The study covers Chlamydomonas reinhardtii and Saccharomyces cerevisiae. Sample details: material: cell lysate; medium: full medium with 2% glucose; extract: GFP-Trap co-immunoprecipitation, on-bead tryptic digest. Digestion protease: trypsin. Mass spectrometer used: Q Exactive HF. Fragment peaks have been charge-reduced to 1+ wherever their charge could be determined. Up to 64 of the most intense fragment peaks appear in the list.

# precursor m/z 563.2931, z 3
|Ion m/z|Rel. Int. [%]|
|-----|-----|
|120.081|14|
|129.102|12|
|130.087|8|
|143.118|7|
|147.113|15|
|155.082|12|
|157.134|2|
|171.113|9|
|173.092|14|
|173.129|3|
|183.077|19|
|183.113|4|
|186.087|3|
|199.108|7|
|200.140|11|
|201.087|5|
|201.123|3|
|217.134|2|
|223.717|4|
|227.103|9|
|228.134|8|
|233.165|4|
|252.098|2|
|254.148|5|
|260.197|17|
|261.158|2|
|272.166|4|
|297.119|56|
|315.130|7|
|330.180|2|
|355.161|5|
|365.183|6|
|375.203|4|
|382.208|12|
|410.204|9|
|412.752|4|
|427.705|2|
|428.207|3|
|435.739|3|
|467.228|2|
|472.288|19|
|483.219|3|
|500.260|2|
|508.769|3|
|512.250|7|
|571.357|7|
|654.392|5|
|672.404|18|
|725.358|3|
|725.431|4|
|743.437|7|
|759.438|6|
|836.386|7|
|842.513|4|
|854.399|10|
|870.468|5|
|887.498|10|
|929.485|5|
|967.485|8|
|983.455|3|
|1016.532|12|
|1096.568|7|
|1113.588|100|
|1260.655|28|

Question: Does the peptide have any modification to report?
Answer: No, there is none to report.

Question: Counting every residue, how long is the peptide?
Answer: Residues: 14.

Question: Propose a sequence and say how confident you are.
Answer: EANLFPEQQNKEIK (prob. 99%)

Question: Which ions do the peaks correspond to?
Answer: Imm-F 120.081, y1-H2O 129.102, y1-NH3 130.087, y1 147.113, a2 173.092, b2-H2O 183.077, internal-AN 186.087, internal-PE-CO 199.108, internal-NL-CO 200.140, b2 201.087, internal-PE 227.103, internal-NL 228.134, internal-LF-CO 233.165, y2 260.197, internal-LF 261.158, b3-H2O 297.119, b3 315.130, internal-PEQ 355.161, internal-NLF 375.203, b4-H2O 410.204, b4 428.207, y7-NH3 2+ 435.739, internal-PEQQ 483.219, y8-NH3 2+ 500.260, y8 2+ 508.769, internal-PEQQNK 725.358, y6 759.438, y7-NH3 870.468, y7 887.498, y8 1016.532, y9-NH3 1096.568, y9 1113.588, y10 1260.655

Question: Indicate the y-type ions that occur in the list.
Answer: y1, y2, y6, y7, y8, y9 and y10.

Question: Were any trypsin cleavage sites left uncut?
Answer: Missed after K11; count 1.

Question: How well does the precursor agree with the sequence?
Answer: The theoretical value, m/z 563.2932, yields a relative error of -0.1 ppm.

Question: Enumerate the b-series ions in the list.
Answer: b2, b3 and b4.